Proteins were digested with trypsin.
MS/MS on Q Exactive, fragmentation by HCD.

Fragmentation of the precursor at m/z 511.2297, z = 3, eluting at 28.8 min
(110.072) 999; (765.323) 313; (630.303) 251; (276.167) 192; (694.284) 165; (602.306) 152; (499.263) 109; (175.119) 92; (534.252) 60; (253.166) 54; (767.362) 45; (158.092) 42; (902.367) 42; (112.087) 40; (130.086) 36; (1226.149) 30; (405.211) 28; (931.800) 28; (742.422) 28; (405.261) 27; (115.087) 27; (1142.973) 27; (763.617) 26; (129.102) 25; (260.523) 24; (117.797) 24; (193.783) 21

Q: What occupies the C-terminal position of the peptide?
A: R = arginine.

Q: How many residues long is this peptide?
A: Peptide length = 12 residues.

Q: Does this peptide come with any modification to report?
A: The answer is yes: carbamidomethylation on C8.

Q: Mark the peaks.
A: y1 at 175.119, y2 at 276.167, y3 at 405.211, y4 at 534.252, y5 at 694.284, y6 at 765.323, b4 at 499.263, b5 at 630.303, b6 at 767.362, y1-NH3 at 158.092, b2-NH3 at 253.166, a5 at 602.306, imm H at 110.072, imm R-NH3 at 112.087

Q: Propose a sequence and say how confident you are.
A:
* LRDNMHAC[Carbamidomethyl]EETR, 0.99